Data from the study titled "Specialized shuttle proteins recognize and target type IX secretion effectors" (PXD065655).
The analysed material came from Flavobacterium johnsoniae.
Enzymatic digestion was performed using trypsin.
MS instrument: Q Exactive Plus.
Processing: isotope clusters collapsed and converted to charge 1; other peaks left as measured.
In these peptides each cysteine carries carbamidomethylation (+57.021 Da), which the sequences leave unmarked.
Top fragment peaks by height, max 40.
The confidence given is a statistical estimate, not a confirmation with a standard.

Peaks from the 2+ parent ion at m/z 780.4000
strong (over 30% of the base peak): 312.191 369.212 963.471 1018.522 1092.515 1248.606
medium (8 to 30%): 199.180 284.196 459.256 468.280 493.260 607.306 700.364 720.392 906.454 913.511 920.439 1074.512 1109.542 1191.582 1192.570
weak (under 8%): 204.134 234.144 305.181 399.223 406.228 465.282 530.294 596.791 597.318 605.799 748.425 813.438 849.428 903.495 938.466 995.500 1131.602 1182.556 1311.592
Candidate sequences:
* [+27.9949]-GILGVEGGELNSTASK, 0.90
Modified residues: formylation on the N-terminus; Chemical formula: C65H110N18O26; Theoretical neutral mass: 1558.7839 Da; Cleavages seen: 12 of 15
Marked peaks: y2 = 234.14 | y3 = 305.18 | y4 = 406.23 | y5 = 493.26 | y6 = 607.31 | y7 = 720.39 | y8 = 849.43 | y9 = 906.45 | y10 = 963.47 | y11 = 1092.52 | y12 = 1191.58 | y13 = 1248.61 | b3 = 312.19 | b4 = 369.21 | b5 = 468.28 | b6 = 597.32 | y11-18 = 1074.51 | a3 = 284.20 | internal LGVE = 399.22